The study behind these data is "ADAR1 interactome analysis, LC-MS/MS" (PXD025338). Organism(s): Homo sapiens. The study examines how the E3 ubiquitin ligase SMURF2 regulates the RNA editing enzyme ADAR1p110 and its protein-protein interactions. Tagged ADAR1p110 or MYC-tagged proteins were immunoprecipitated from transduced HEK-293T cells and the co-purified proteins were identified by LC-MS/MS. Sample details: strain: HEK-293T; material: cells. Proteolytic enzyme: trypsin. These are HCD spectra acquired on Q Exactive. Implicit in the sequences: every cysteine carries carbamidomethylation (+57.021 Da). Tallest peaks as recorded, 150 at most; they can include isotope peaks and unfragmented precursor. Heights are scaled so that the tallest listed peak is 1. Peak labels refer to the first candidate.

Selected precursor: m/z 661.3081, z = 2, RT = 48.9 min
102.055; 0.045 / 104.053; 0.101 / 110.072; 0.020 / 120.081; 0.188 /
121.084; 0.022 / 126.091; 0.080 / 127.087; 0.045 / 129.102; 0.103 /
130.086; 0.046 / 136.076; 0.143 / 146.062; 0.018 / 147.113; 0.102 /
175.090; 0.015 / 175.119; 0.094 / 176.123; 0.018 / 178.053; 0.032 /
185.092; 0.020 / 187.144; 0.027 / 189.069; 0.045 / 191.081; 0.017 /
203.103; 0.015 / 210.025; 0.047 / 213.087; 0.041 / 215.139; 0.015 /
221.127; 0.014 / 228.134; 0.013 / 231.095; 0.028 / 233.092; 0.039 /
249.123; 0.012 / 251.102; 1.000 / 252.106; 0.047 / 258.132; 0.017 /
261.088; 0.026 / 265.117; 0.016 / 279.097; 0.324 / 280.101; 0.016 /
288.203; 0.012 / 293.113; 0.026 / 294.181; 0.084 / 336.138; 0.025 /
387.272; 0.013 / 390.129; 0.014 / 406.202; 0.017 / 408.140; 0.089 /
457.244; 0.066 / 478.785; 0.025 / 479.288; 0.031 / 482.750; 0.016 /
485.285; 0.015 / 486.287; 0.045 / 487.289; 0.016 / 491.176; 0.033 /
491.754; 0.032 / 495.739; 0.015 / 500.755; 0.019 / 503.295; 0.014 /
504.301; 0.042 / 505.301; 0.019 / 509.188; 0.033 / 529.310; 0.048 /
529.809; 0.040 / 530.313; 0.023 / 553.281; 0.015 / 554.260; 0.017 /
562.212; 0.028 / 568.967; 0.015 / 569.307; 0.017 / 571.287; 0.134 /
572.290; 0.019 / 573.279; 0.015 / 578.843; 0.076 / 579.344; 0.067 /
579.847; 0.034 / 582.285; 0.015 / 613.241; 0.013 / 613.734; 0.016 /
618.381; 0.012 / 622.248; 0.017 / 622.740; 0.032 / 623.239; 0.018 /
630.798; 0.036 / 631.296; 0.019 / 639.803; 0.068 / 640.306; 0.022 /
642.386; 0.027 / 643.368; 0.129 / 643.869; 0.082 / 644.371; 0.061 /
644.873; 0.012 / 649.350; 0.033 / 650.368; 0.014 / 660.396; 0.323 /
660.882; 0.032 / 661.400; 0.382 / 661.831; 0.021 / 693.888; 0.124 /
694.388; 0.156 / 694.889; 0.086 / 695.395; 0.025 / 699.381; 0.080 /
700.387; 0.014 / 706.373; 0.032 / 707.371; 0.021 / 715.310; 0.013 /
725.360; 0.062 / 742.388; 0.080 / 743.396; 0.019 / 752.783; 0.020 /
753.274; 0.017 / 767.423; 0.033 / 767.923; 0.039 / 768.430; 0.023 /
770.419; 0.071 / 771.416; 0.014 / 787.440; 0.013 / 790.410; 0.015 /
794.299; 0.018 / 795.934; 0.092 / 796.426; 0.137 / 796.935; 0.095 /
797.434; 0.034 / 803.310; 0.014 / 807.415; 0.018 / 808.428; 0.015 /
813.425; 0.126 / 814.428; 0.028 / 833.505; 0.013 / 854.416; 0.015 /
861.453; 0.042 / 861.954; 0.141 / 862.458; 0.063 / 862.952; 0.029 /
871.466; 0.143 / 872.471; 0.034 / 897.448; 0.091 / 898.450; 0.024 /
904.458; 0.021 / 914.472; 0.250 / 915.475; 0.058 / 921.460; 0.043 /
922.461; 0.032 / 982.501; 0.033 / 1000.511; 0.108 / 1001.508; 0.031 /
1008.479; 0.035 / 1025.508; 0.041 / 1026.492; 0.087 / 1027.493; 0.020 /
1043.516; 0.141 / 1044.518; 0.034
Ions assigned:
immonium E	102.055
immonium F	120.081
immonium F M+1	121.084
y1-H2O	129.102
y1-NH3	130.086
immonium Y	136.076
y1	147.113
internal ET-CO	203.103
internal ET-H2O	213.087
internal ET	231.095
a2	251.102
a2 M+1	252.106
b2-H2O	261.088
internal YE-CO	265.117
b2	279.097
b2 M+1	280.101
internal YE	293.113
y2	294.181
b3-H2O	390.129
b3	408.140
y3	457.244
b4-H2O	491.176
b4	509.188
y4-H2O	553.281
y4-NH3	554.260
b5-H2O	562.212
y4	571.287
y4 M+1	572.290
y5-NH3	725.360
y5	742.388
y5 M+1	743.396
y6	813.425
y6 M+1	814.428
y7-NH3	897.448
y7-NH3 M+1	898.450
y7	914.472
y7 M+1	915.475
y8-H2O	1025.508
y8-NH3	1026.492
y8-NH3 M+1	1027.493
y8	1043.516
y8 M+1	1044.518
Putative IDs:
1. DYETAK(+43.01)NYFK - 90%
Theoretical neutral mass: 1320.5986 Da | Precursor error: +2.3 ppm | Matched intensity: 44% | Cleavages seen: 8 of 9 | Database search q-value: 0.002 | From protein: Double-stranded RNA-specific adenosine deaminase (ADAR, P55265) | Protein positions: 1191-1200 | Order not shown by the fragments: D1-Y2